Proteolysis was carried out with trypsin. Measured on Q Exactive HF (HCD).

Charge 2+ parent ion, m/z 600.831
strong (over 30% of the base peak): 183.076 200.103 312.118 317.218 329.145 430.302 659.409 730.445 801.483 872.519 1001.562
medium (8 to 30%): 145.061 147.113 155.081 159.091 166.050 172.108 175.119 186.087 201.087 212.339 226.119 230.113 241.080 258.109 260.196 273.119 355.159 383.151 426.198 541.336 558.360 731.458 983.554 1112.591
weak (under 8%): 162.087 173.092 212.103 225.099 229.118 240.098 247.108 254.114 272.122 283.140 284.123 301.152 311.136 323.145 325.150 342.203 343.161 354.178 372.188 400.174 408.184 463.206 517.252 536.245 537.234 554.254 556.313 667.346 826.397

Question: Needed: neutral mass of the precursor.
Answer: Subtract 1.00728 from the m/z and multiply the result by 2: 1199.647 Da.

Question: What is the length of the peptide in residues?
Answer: The peptide has 12 residues.

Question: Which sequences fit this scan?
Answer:
#1 AQEAAATQLGLK, probability 99%

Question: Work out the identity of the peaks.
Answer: 147.11: y1, 155.08: internal AT-18, 172.11: a2, 173.09: internal AT, 183.08: b2-17, 200.10: b2, 201.09: internal EA, 212.10: internal TQ-18, 230.11: internal TQ, 240.10: internal QE-18, 254.11: internal EAA-18, 258.11: internal QE, 260.20: y2, 272.12: internal EAA, 301.15: a3, 311.14: b3-18, 312.12: b3-17, 317.22: y3, 329.15: b3, 343.16: internal EAAA, 372.19: internal AATQ, 383.15: b4-17, 430.30: y4, 541.34: y5-17, 556.31: y11-18^2+, 558.36: y5, 659.41: y6, 730.45: y7, 801.48: y8, 872.52: y9, 983.55: y10-18, 1001.56: y10, 1112.59: y11-17

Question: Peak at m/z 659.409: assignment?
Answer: What appears at m/z 659.409 is y6, namely the last 6 residues (TQLGLK), charge 1+.